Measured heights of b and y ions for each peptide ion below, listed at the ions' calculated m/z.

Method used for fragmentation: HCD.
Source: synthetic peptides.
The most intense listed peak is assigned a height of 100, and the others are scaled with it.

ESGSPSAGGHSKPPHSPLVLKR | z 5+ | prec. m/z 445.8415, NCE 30
812.535 [36] "y7"
725.503 [100] "y6"
679.917 [21] "y12++"
628.450 [25] "y5"
622.355 [61] "y18+++"
590.004 [75] "y17+++"
572.353 [77] "y10++"
560.993 [49] "y16+++"
537.314 [34] "y15+++"
515.366 [50] "y4"
499.300 [12] "y13+++"
475.301 [10] "y8++"
416.298 [48] "y3"
406.771 [41] "y7++"
381.905 [17] "y10+++"
363.255 [92] "y6++"
303.214 [21] "y2"
217.082 [73] "b2"
175.119 [49] "y1"

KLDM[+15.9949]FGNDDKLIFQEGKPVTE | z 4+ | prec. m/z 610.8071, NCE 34
1180.530 [4] "b10"
1052.435 [10] "b9"
887.447 [5] "y8"
866.941 [8] "y15++"
822.381 [5] "b7"
809.920 [18] "y14++"
777.387 [8] "b13++"
759.388 [17] "y7"
731.373 [5] "b19+++"
703.853 [22] "b12++"
698.351 [7] "b18+++"
647.311 [36] "b11++"
630.346 [30] "y6"
578.297 [5] "y15+++"
504.249 [16] "b4"
445.229 [34] "y4"
357.213 [12] "b3"
249.108 [28] "y2"
242.186 [6] "b2"
148.060 [100] "y1"

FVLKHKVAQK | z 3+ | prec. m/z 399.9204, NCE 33
951.610 [2] "y8"
838.526 [19] "y7"
710.431 [100] "y6"
573.372 [45] "y5"
525.843 [32] "y9++"
476.309 [58] "y8++"
462.295 [4] "b8++"
445.277 [47] "y4"
426.776 [3] "b7++"
419.767 [37] "y7++"
355.719 [57] "y6++"
346.208 [31] "y3"
287.190 [3] "y5++"
275.171 [8] "y2"
247.144 [23] "b2"
147.113 [31] "y1"

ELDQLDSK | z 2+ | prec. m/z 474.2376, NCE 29
818.425 [8] "y7"
705.341 [100] "y6"
590.314 [29] "y5"
486.219 [2] "b4"
462.256 [63] "y4"
409.716 [3] "y7++"
353.174 [7] "y6++"
349.172 [61] "y3"
295.661 [3] "y5++"
243.134 [9] "b2"
234.145 [83] "y2"
147.113 [13] "y1"

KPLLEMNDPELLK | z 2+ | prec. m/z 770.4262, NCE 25
1411.750 [12] "y12"
1393.740 [10] "b12"
1314.697 [13] "y11"
1280.656 [15] "b11"
1201.613 [13] "y10"
1167.571 [11] "b10"
1088.529 [14] "y9"
959.487 [11] "y8"
941.476 [75] "b8"
828.446 [6] "y7"
826.449 [1] "b7"
714.403 [2] "y6"
712.406 [4] "b6"
706.379 [29] "y12++"
697.373 [4] "b12++"
640.831 [6] "b11++"
601.310 [1] "y10++"
599.376 [100] "y5"
584.289 [4] "b10++"
581.366 [9] "b5"
452.323 [10] "b4"
373.281 [9] "y3"
339.239 [8] "b3"
260.197 [14] "y2"
226.155 [14] "b2"
147.113 [17] "y1"

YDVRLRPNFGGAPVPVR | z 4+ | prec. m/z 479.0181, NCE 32
771.912 [3] "b14++"
722.378 [2] "b13++"
690.399 [1] "y13++"
673.852 [100] "b12++"
638.333 [24] "b11++"
609.823 [1] "b10++"
584.001 [1] "y16+++"
581.312 [1] "b9++"
567.361 [5] "y5"
534.267 [1] "b4"
507.778 [1] "b8++"
470.309 [2] "y4"
425.891 [1] "b11+++"
406.884 [1] "b10+++"
371.240 [70] "y3"
284.184 [2] "y5++"
279.098 [1] "b2"
274.187 [4] "y2"
186.124 [10] "y3++"
175.119 [13] "y1"

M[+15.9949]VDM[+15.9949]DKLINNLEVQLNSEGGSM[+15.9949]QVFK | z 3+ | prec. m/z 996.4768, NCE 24
1539.747 [9] "y14"
1448.676 [11] "b12"
1312.620 [33] "y12"
1206.549 [15] "b10"
1199.536 [73] "y11"
1092.506 [10] "b9"
1085.493 [39] "y10"
998.461 [25] "y9"
978.463 [100] "b8"
951.969 [8] "b16++"
894.947 [26] "b15++"
869.419 [56] "y8"
838.405 [34] "b14++"
774.376 [29] "b13++"
770.377 [11] "y14++"
755.376 [10] "y6"
724.842 [58] "b12++"
720.843 [7] "y13++"
660.320 [25] "b11++"
656.814 [11] "y12++"
603.778 [28] "b10++"
521.308 [9] "y4"
294.181 [32] "y2"
247.111 [6] "b2"
147.113 [16] "y1"

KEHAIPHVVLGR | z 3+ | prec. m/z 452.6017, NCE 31
961.594 [12] "y9"
890.557 [11] "y8"
813.437 [9] "b7"
777.473 [75] "y7"
680.420 [19] "y6"
676.378 [5] "b6"
579.325 [20] "b5"
549.830 [21] "y10++"
543.361 [90] "y5"
481.301 [4] "y9++"
466.241 [8] "b4"
456.756 [6] "b8++"
444.293 [100] "y4"
407.222 [45] "b7++"
395.204 [6] "b3"
389.240 [46] "y7++"
345.224 [30] "y3"
340.714 [23] "y6++"
338.692 [6] "b6++"
258.145 [10] "b2"
232.140 [7] "y2"
175.119 [25] "y1"

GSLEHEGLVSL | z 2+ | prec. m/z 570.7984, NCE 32
1009.495 [10] "b10"
996.536 [1] "y9"
922.463 [49] "b9"
883.452 [1] "y8"
823.394 [70] "b8"
754.409 [1] "y7"
710.310 [18] "b7"
653.289 [15] "b6"
524.246 [9] "b5"
505.251 [3] "b10++"
461.735 [1] "b9++"
412.201 [1] "b8++"
387.187 [1] "b4"
318.202 [3] "y3"
258.145 [1] "b3"
219.134 [100] "y2"
145.061 [1] "b2"
132.102 [37] "y1"
110.071 [2] "imm H"

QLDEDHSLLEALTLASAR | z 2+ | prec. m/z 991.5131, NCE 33
1496.807 [24] "y14"
1381.780 [41] "y13"
1251.585 [13] "b11"
1244.721 [98] "y12"
1157.689 [68] "y11"
1051.505 [18] "b9"
1044.605 [98] "y10"
931.521 [91] "y9"
870.942 [21] "y16++"
825.337 [19] "b7"
813.428 [12] "y15++"
802.478 [53] "y8"
738.305 [15] "b6"
731.441 [16] "y7"
691.394 [37] "y13++"
618.357 [49] "y6"
404.225 [25] "y4"
357.177 [14] "b3"
333.188 [28] "y3"
242.150 [22] "b2"
175.119 [100] "y1"

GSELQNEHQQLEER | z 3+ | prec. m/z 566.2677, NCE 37
1310.608 [4] "y10"
1182.550 [27] "y9"
1068.507 [19] "y8"
939.464 [62] "y7"
802.405 [100] "y6"
776.871 [6] "y12++"
712.350 [42] "y11++"
674.347 [70] "y5"
655.808 [17] "y10++"
629.289 [1] "b6"
591.779 [45] "y9++"
546.288 [49] "y4"
534.757 [13] "y8++"
470.236 [72] "y7++"
433.204 [39] "y3"
387.187 [6] "b4"
304.162 [87] "y2"
274.103 [35] "b3"
175.119 [50] "y1"
145.061 [47] "b2"